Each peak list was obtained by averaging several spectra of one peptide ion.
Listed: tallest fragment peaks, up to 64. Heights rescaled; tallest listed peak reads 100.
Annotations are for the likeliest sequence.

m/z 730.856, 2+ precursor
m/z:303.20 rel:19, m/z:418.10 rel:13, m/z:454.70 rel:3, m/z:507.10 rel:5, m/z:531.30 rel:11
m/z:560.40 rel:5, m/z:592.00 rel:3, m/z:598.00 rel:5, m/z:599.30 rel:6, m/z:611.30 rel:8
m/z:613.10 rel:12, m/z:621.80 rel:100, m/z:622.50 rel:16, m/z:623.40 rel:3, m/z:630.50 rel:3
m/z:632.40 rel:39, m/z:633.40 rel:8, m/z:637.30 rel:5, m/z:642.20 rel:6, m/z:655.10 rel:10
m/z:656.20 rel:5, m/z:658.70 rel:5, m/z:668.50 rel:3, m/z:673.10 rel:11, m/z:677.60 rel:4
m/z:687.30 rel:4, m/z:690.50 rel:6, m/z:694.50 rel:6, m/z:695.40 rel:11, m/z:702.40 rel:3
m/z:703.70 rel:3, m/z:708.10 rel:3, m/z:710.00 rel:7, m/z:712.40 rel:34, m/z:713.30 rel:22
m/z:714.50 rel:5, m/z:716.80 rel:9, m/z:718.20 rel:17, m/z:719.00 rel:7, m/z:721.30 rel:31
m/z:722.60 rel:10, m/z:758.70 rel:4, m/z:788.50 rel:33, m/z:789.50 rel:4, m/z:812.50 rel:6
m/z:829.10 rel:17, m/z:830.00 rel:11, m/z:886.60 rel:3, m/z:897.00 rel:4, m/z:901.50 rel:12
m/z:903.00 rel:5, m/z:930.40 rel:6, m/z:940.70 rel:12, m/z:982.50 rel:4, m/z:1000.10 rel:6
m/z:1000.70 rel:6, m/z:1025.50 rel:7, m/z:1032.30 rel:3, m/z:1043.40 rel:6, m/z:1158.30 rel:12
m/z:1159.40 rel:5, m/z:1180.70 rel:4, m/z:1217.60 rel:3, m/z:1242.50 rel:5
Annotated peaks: 621.80 [y11²⁺], 632.40 [y5], 712.40 [b7-H2O], 788.50 [y7], 303.20 [y2], 418.10 [y3], 901.50 [y8], 613.10 [y11-H2O²⁺], 1158.30 [b11], 673.10 [b6], 531.30 [y4], 655.10 [b6-H2O], 633.40 [y5 M+1], 1025.50 [b10-H2O], 1043.40 [b10], 930.40 [b9], 1159.40 [b11 M+1], 656.20 [b6-H2O M+1], 1242.50 [y11], 789.50 [y7 M+1]
Peptide matches:
  MSPEDLGVTIDQR (confidence 0.99)
Modifications: none
Chemical formula: C60H101N17O23S
Intensity explained: 53%
Bonds covered: 7 of 12
From protein: Probable electron transfer flavoprotein subunit beta (SPAC1805.02c, Q9UTH2)

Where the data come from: Derived from Schizosaccharomyces pombe. Precursors were fragmented using CID. The fragment scans are low resolution (about ±0.5 m/z).